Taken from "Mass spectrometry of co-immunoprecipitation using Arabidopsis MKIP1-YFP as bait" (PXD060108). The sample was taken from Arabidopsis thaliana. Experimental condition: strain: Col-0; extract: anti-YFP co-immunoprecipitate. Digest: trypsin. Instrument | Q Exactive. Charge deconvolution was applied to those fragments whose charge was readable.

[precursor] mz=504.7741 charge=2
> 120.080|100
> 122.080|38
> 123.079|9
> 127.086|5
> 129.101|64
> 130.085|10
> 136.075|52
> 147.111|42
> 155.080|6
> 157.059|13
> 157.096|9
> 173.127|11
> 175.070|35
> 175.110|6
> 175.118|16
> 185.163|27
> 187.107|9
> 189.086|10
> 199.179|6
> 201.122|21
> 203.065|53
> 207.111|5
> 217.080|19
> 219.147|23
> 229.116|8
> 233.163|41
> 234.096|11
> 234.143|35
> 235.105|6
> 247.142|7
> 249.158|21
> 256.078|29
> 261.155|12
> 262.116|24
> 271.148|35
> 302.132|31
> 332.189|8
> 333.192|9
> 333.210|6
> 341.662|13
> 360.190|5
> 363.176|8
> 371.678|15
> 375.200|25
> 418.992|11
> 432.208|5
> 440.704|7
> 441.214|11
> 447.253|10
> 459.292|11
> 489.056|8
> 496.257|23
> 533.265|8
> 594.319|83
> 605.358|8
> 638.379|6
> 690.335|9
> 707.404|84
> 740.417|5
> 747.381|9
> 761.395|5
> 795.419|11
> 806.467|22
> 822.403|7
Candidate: SDVIFNVSK
Assignment confidence: 0.99
Mods: none; Calculated monoisotopic mass: 1007.5288 Da; Precursor error: +4.8 ppm; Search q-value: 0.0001; Measured neutral mass: 1007.534 Da
Explained peaks: 147.111 = y1; 234.143 = y2; 333.210 = y3; 447.253 = y4; 594.319 = y5; 707.404 = y6; 806.467 = y7; 203.065 = b2; 302.132 = b3; 129.101 = y1-H2O; 130.085 = y1-NH3; 175.070 = a2; 496.257 = p-NH3++; 187.107 = internal-VS; 233.163 = internal-IF-CO; 261.155 = internal-IF; 262.116 = internal-FN; 375.200 = internal-IFN; 120.080 = F immonium